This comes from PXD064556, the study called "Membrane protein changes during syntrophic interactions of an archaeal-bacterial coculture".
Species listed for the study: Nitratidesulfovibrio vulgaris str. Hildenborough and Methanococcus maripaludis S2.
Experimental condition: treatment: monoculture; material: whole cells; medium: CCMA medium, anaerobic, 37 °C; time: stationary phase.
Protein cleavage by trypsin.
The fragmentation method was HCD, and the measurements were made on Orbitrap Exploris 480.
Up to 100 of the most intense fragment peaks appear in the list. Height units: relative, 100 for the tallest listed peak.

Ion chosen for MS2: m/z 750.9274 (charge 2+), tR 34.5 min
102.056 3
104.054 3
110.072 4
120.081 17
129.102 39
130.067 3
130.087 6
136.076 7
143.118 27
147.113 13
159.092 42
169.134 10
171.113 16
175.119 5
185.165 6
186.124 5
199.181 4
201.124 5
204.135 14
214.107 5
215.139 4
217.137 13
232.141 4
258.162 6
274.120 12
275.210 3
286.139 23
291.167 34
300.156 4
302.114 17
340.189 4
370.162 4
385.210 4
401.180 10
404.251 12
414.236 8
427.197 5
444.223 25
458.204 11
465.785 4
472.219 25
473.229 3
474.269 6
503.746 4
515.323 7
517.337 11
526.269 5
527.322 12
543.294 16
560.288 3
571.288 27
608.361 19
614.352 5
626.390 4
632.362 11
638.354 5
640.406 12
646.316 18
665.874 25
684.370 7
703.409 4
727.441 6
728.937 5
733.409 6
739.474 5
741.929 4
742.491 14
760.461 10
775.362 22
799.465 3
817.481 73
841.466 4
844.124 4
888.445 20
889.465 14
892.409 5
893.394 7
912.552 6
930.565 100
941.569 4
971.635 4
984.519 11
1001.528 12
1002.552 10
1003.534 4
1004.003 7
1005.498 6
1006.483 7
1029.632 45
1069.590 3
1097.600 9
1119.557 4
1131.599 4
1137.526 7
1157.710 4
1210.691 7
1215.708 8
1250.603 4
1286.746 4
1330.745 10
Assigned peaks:
* 147.113 = y_1+
* 204.135 = y_2+
* 291.167 = y_3+
* 404.251 = y_4+
* 517.337 = y_5+
* 632.362 = y_6+
* 760.461 = y_7+
* 817.481 = y_8+
* 930.565 = y_9+
* 465.785 = y_9++
* 1029.632 = y_10+
* 515.323 = y_10++
* 1215.708 = y_11+
* 608.361 = y_11++
* 1330.745 = y_12+
* 665.874 = y_12++
* 171.113 = b_2+
* 286.139 = b_3+
* 472.219 = b_4+
* 571.288 = b_5+
* 684.370 = b_6+
* 984.519 = b_9+
* 1097.600 = b_10+
* 1210.691 = b_11+
* 129.102 = y_1-H2O+
* 130.087 = y_1-NH3+
* 186.124 = y_2-H2O+
* 614.352 = y_6-H2O+
* 799.465 = y_8-H2O+
* 912.552 = y_9-H2O+
* 143.118 = a_2+
* 444.223 = a_4+
* 543.294 = a_5+
* 201.124 = int IS
* 274.120 = int DW-CO
* 302.114 = int DW
* 401.180 = int DWV
* 414.236 = int IGKD
* 159.092 = Imm-W
Assignment: GIDWVIGKDIISGK (prob. 99%)
Modified residues: none; Chemical formula: C69H113N17O20; Mass error: +3.6 ppm; Share of listed intensity explained: 65%; Backbone bonds with an ion: 12 of 13; Source protein: YcaO domain-containing protein (MMP1056, Q6LYD5); Protein positions: 127-140; Species: Methanococcus maripaludis; Observed mass: 1499.840 Da; Stretches of unproven order: G1-I2
Likely interfering peptide: IM(ox)PGIHPNGGM(ox)IIIEGDIEGR (3+), giving y_1+ 175.119, y_2+ 232.141, y_4+ 474.269, y_6+ 646.316, y_7+ 775.362, y_8+ 888.445, y_9+ 1001.528, b_11+ 1137.526, b_12+ 1250.603